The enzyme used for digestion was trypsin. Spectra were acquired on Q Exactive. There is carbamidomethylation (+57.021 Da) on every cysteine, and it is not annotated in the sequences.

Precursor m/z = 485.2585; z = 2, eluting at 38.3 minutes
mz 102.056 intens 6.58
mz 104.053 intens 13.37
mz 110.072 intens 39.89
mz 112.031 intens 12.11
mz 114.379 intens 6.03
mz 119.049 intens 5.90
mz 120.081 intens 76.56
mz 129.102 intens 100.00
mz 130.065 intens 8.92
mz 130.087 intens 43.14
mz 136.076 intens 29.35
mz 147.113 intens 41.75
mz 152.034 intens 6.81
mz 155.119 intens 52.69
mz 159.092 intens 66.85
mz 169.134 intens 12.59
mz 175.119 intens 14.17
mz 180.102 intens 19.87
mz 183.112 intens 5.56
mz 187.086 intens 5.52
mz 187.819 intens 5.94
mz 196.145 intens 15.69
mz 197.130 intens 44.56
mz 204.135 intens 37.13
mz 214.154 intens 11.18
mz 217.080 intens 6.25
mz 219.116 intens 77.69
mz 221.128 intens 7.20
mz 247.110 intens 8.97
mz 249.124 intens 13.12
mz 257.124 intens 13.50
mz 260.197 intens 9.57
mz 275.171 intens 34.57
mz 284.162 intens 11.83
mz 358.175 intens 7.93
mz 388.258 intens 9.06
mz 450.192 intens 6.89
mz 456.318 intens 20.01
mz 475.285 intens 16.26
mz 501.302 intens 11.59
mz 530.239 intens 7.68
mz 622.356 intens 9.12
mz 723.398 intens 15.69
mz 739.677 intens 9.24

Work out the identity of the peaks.
147.113 y1 | 204.135 y2 | 275.171 y3 | 388.258 y4 | 475.285 y5 | 622.356 y6 | 723.398 y7 | 247.110 b2 | 129.102 y1-18 | 130.087 y1-17 | 183.112 b2-64 | 284.162 b3-64 | 219.116 a2 | 104.053 imm(M) | 120.081 imm(F)

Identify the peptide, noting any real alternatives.
M[+15.9949]VTFSLAGK
Estimated confidence: 0.99